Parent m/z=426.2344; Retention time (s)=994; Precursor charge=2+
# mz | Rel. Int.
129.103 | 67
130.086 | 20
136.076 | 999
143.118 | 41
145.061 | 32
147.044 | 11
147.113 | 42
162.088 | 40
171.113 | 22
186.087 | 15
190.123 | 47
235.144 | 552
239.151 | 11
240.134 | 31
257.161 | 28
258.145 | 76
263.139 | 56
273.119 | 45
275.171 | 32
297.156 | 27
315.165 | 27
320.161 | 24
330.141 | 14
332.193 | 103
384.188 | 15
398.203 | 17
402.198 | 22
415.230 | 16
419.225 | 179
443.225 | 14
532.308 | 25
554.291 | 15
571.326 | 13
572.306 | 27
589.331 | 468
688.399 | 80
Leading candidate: YVGISGQK [99%]
Modifications: none
Calculated monoisotopic mass: 850.4549 Da
Precursor error: -0.7 ppm
Intensity explained: 93%
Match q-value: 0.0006
Order not shown by the fragments: none
Ions assigned: 147.11 y1 | 275.17 y2 | 332.19 y3 | 419.23 y4 | 532.31 y5 | 589.33 y6 | 688.40 y7 | 263.14 b2 | 320.16 b3 | 129.10 y1-H2O | 130.09 y1-NH3 | 257.16 y2-H2O | 258.15 y2-NH3 | 315.17 y3-NH3 | 402.20 y4-NH3 | 571.33 y6-H2O | 572.31 y6-NH3 | 415.23 b4-H2O | 235.14 a2 | 143.12 int. GI-CO | 145.06 int. SG | 171.11 int. GI | 186.09 int. GQ | 273.12 int. SGQ | 136.08 Y immonium

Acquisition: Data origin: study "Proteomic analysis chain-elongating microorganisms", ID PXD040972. Experimental condition: organism: Clostridium kluyveri-dominated enrichment culture; material: cell pellet; medium: mineral medium. Proteins were proteolysed with trypsin. Fragmentation: HCD; instrument: Q Exactive.